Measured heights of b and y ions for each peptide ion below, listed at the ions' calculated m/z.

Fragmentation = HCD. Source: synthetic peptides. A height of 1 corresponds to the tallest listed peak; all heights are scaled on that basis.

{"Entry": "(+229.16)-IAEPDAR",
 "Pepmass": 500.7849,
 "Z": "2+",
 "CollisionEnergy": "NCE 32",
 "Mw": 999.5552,
 "mzs": [175.119,246.156,343.254,414.291,458.236,543.334,658.315,755.414,826.451],
 "intensities": [0.10,1.00,0.08,0.05,0.09,0.22,0.05,0.72,0.04],
 "label": ["y1+","y2+","b1+","b2+","y4+","b3+","y6+","b5+","b6+"]}

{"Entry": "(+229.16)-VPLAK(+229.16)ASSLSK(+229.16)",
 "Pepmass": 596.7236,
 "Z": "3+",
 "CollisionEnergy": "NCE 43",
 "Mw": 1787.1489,
 "mzs": [329.239,376.276,426.291,463.308,484.339,519.857,539.375,563.373,576.392,589.879,606.889,610.413,625.398,663.424,681.940,706.948,730.466,750.456,821.493,1178.751],
 "intensities": [1.00,0.21,0.04,0.25,0.06,0.02,0.06,0.04,0.10,0.09,0.04,0.05,0.16,0.14,0.06,0.02,0.70,0.20,0.21,0.01],
 "label": ["b1+","y1+","b2+","y2+","b5++","b6++","b3+","b7++","y3+","y7++","b8++","b4+","y8++","y4+","y9++","b10++","y10++","y5+","y6+","y7+"]}

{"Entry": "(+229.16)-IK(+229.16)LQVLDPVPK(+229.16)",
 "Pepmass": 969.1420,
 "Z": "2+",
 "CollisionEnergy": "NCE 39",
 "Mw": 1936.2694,
 "mzs": [343.254,376.276,473.328,520.865,572.397,577.407,634.921,669.450,683.447,700.512,732.981,784.477,813.596,941.655,1040.723,1153.807,1268.834,1464.955],
 "intensities": [0.06,0.09,1.00,0.05,0.02,0.02,0.18,0.24,0.02,0.13,0.01,0.01,0.07,0.12,0.08,0.04,0.22,0.02],
 "label": ["b1+","y1+","y2+","b5++","y3+","b6++","b7++","y4+","b8++","b2+","b9++","y5+","b3+","b4+","b5+","b6+","b7+","b9+"]}

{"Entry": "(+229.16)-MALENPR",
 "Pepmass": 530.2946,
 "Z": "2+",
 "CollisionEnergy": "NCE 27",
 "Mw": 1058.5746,
 "mzs": [175.119,272.172,361.211,386.215,432.248,515.257,545.332,628.341,674.374,699.378,788.417,885.470],
 "intensities": [0.29,0.52,0.36,0.95,0.24,0.12,0.33,0.17,1.00,0.35,0.88,0.12],
 "label": ["y1+","y2+","b1+","y3+","b2+","y4+","b3+","y5+","b4+","y6+","b5+","b6+"]}